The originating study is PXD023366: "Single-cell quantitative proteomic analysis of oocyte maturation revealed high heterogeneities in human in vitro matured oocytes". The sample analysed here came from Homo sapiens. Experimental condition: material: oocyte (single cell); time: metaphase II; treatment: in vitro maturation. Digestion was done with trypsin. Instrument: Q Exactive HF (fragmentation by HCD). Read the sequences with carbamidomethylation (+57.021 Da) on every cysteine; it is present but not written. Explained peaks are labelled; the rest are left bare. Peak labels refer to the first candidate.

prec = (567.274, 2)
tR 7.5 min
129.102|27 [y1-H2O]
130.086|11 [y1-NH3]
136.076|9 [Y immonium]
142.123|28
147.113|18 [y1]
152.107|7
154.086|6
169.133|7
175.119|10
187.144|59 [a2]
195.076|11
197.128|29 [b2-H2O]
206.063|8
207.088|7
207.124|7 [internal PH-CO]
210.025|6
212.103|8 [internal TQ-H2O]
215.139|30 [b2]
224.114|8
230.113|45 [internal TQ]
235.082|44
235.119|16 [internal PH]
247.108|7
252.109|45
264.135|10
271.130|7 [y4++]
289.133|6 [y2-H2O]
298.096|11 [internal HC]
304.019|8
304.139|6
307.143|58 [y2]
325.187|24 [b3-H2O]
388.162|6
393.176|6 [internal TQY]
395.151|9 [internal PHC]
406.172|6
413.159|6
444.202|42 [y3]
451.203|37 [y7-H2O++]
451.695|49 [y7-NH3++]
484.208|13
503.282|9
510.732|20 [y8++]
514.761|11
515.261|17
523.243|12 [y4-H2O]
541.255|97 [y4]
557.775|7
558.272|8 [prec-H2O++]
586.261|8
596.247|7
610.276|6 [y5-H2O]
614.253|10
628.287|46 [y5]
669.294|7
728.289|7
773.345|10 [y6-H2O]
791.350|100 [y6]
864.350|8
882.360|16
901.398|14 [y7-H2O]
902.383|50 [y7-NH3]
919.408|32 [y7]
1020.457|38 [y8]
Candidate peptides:
1. ITQYSPHCK: confident
Molecular formula: C49H76N14O15S; Theoretical neutral mass: 1132.5335 Da; Matched intensity: 72%; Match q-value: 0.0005; Protein match: L-lactate dehydrogenase A-like 6A (LDHAL6A, Q6ZMR3); Protein positions: 124-132; Taxon: Homo sapiens; Observed mass: 1132.533 Da; Cleavage: one end was not made by the enzyme; Stretches of unproven order: none